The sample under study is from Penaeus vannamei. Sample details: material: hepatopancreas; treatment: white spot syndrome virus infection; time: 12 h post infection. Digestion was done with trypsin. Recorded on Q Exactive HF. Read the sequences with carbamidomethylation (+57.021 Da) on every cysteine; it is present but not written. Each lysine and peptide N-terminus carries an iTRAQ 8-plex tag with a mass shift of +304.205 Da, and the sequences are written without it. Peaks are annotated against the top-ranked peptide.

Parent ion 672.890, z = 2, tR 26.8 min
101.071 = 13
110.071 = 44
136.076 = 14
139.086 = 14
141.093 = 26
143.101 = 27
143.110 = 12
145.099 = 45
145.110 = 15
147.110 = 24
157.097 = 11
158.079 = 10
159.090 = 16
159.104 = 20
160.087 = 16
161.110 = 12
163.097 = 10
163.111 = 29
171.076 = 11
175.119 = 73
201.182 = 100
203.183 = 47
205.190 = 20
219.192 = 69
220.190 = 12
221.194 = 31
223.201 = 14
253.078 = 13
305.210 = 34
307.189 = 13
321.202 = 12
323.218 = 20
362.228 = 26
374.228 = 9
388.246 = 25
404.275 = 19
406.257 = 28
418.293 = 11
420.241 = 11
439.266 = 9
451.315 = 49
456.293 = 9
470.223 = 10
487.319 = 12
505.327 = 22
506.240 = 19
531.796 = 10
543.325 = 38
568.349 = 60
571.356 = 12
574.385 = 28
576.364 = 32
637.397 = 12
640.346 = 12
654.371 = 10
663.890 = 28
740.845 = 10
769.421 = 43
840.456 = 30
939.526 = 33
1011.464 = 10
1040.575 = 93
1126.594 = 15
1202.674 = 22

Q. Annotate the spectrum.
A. y1 at 175.119, whole tag at 305.210, b1 at 406.257, y4-NH3 at 439.266, y4 at 456.293, b2-H2O at 487.319, b2 at 505.327, y5 at 543.325, b3 at 576.364, precursor-H2O^2 at 663.890, y7 at 769.421, y8 at 840.456, y9 at 939.526

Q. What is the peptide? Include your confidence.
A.
#1 TVAPESPALR (confident, 99%)